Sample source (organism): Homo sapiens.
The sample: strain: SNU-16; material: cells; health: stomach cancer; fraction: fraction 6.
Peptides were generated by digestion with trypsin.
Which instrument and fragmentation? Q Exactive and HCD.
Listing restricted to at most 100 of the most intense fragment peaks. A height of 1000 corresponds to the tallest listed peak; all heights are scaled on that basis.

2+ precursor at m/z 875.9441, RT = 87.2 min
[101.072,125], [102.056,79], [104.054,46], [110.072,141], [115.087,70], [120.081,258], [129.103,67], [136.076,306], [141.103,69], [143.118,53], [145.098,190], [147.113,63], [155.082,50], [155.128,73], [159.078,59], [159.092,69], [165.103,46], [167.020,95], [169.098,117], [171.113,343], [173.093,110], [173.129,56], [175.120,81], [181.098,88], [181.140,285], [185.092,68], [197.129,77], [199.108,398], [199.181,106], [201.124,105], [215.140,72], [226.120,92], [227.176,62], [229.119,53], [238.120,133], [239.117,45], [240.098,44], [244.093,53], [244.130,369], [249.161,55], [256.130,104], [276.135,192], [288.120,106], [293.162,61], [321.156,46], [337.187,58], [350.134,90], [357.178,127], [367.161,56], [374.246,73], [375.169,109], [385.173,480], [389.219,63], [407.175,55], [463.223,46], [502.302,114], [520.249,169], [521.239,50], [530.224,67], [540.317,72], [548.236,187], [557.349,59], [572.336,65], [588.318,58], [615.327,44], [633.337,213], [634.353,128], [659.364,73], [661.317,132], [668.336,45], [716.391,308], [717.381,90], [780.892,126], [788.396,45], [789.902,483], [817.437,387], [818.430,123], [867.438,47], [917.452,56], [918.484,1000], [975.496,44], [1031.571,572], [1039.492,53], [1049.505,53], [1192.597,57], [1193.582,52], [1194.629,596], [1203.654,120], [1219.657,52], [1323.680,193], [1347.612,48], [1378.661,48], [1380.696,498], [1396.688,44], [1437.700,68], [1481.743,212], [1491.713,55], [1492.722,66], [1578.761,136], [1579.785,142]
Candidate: TAPTGEYLTTGSFMIR[Label:13C(6)] (prob. 0.99)
Molecular formula: C71[13C]6H121N19O25S
Theoretical neutral mass: 1749.8703 Da
Precursor error: +1.9 ppm
Cleavages seen: 12 of 15
Source protein: Ribosome quality control complex subunit NEMF (NEMF, O60524)
Taxon: Homo sapiens
Peak labels: y8+ at 918.484; y10+ at 1194.629; y9+ at 1031.571; y12+ at 1380.696; y14++ at 789.902; internal-PTGE at 385.173; internal-PT at 199.108; y7+ at 817.437; internal-PT-CO at 171.113; y6+ at 716.391; imm(Y) at 136.076; y1+ at 181.140; imm(F) at 120.081; y13+ at 1481.743; y11+ at 1323.680; a2+ at 145.098; internal-PTGEY at 548.236; internal-PTG-H2O at 238.120; internal-PTGEYL at 661.317; y14-H2O++ at 780.892; internal-AP at 169.098; b2+ at 173.093; internal-TGE at 288.120; internal-PTG at 256.130; internal-GEY at 350.134; internal-PT-H2O at 181.098; imm(E) at 102.056; internal-LT-H2O at 197.129; y5+ at 659.364; internal-LT at 215.140; internal-AP-CO at 141.103; y4+ at 572.336; internal-TG at 159.078; b2-H2O+ at 155.082; parent-NH3++ at 867.438; imm(M) at 104.054; internal-GEYL at 463.223